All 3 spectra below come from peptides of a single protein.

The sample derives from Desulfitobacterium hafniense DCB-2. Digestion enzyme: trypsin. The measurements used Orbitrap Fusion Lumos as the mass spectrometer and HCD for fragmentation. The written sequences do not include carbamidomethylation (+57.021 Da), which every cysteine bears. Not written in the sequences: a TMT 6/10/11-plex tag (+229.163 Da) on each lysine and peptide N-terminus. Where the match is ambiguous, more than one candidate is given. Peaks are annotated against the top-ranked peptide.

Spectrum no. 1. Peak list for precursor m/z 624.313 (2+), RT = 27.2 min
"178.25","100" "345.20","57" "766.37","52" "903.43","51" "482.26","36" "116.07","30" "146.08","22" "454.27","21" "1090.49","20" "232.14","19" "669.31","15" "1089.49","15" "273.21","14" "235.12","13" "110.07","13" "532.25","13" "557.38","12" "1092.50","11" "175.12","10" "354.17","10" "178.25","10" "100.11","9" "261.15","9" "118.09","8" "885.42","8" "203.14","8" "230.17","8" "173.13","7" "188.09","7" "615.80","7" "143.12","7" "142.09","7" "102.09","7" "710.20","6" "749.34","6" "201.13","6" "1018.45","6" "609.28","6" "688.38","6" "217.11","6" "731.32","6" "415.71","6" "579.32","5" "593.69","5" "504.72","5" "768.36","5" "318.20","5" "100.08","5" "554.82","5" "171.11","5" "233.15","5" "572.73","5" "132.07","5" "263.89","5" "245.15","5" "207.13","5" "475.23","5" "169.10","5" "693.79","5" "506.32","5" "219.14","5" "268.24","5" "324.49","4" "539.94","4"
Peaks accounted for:
ion	m/z
y1 +R	175.12
y2 +G	232.14
y5 +GGE	475.23
y6 +G	532.25
y7 +H	669.31
y8 +P	766.37
y9 +H	903.43
b1 +D	345.20
b2 +H	482.26
b3 +P	579.32
b6^2+ +HGG	415.71
y8-NH3	749.34
y9-H2O	885.42
a2	454.27
precursor-NH3^2+	615.80
int(HP-CO)	207.13
int(HP)	235.12
imm. H	110.07
intact tag	230.17
Call: DHPHGGGEGR
How sure: 99%

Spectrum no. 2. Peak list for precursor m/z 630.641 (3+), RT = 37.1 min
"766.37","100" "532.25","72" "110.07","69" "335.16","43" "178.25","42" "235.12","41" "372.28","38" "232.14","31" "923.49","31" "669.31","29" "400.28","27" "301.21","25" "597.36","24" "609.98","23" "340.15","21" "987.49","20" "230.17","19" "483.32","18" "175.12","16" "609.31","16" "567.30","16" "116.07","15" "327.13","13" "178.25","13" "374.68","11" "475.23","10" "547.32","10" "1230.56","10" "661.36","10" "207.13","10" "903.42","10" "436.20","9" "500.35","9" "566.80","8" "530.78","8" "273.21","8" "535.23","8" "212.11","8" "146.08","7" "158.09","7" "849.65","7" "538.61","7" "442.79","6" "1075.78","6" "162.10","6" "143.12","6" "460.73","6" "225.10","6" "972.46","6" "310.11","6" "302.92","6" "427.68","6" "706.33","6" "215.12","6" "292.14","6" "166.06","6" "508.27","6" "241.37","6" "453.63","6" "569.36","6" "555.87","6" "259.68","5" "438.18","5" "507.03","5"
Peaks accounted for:
ion	m/z
y1 +R	175.12
y2 +G	232.14
y5 +GGE	475.23
y6 +G	532.25
y7 +H	669.31
y7^2+	335.16
y8 +P	766.37
y9 +H	903.42
b1 +A	301.21
b2 +V	400.28
b3 +M[+15.9949]	547.32
b4 +N	661.36
b7 +PND	987.49
y1-NH3	158.09
y2-NH3	215.12
y8-H2O^2+	374.68
b3-CH4SO	483.32
b4-CH4SO	597.36
b7-CH4SO	923.49
a1	273.21
a2	372.28
precursor-CH4SO^3+	609.31
int(HP-CO)	207.13
int(NP)	212.11
int(HP)	235.12
int(PHG)	292.14
int(PND)	327.13
int(PHGGGE)	535.23
imm. H	110.07
intact tag	230.17
Call: AVM[+15.9949]NPNDHPHGGGEGR
How sure: 99%

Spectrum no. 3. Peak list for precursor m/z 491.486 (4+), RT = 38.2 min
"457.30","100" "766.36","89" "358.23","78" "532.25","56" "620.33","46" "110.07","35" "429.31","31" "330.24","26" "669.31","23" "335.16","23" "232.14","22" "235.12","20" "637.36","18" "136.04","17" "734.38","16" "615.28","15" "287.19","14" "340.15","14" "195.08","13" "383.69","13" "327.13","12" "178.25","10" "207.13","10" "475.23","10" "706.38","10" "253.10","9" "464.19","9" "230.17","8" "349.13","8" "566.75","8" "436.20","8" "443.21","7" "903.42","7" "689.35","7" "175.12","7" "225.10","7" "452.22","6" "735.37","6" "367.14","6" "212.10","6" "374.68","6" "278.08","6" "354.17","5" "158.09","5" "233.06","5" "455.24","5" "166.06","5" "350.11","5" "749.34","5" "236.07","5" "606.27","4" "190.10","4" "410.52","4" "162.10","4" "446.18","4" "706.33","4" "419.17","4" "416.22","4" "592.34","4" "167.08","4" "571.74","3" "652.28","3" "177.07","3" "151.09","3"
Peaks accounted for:
ion	m/z
y1 +R	175.12
y2 +G	232.14
y5 +GGE	475.23
y6 +G	532.25
y7 +H	669.31
y7^2+	335.16
y8 +P	766.36
y8^2+	383.69
y9 +H	903.42
y9^2+	452.22
y10^3+ +D	340.15
y11^2+ +N	566.75
y12^2+ +P	615.28
y12^3+	410.52
b1 +G	287.19
b2 +A	358.23
b3 +V	457.30
b4 +M[+31.9898]	620.33
b5 +N	734.38
y1-NH3	158.09
y7-NH3	652.28
y8-NH3	749.34
y8-H2O^2+	374.68
y9-H2O^2+	443.21
y12-H2O^2+	606.27
a2	330.24
a3	429.31
a4	592.34
a5	706.38
int(HP-CO)	207.13
int(NP)	212.10
int(DH-CO)	225.10
int(HP)	235.12
int(DH)	253.10
int(M[+31.9898]N)	278.08
int(PND)	327.13
int(NDH)	367.14
int(PNDH)	464.19
imm. H	110.07
intact tag	230.17
Call: GAVM[+31.9898]NPNDHPHGGGEGR
How sure: 90%

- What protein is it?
  Large ribosomal subunit protein uL2 (rplB, B8G1W9).

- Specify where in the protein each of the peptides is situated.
  GAVMNPNDHPHGGGEGR (222-238), AVMNPNDHPHGGGEGR (223-238), DHPHGGGEGR (229-238).

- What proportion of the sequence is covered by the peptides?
  Of the 276 residues in the protein, the peptides cover 17, or 6%.